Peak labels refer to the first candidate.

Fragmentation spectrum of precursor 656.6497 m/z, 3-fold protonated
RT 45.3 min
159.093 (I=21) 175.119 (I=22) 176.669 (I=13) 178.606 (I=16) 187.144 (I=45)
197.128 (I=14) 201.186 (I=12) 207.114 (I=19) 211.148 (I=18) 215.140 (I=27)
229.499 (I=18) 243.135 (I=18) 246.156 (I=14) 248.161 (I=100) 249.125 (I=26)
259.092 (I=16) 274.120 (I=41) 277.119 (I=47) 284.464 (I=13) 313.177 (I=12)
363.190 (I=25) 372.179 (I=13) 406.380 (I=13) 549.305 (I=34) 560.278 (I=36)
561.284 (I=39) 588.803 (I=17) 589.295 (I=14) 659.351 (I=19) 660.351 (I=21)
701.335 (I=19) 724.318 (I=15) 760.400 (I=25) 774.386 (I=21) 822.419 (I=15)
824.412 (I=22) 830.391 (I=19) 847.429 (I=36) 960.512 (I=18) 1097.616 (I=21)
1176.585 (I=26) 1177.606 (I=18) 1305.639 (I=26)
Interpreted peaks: 248.16 is y2+; 274.12 is b3-H2O+; 363.19 is y3+; 372.18 is int. EEL; 588.80 is y10++; 701.34 is y12-NH3++; 760.40 is y6+; 774.39 is y13++; 830.39 is y7-NH3+; 847.43 is y7+; 960.51 is y8+; 1176.59 is y10+; 1305.64 is y11+
Sequences that fit:
- GSFEELESELSHFLDTK (prob. 0.99)
Modified residues: none
Error: +5.7 ppm
Intensity explained: 38%
Cleavages seen: 8 of 16
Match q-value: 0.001
Precursor neutral mass: 1966.927 Da

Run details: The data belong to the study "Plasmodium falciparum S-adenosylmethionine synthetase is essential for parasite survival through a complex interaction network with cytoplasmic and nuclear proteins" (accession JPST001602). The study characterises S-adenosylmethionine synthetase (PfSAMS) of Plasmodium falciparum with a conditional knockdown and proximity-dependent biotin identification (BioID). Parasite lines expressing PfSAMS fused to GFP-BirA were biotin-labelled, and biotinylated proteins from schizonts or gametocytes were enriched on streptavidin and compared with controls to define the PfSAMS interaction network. Conditions of this sample: organism: Plasmodium falciparum; strain: NF54; extract: streptavidin pull-down of biotinylated proteins; method: nanoLC-MS/MS Orbitrap Exploris 480 DDA positive mode. Proteins were digested with trypsin. Fragmentation method: HCD.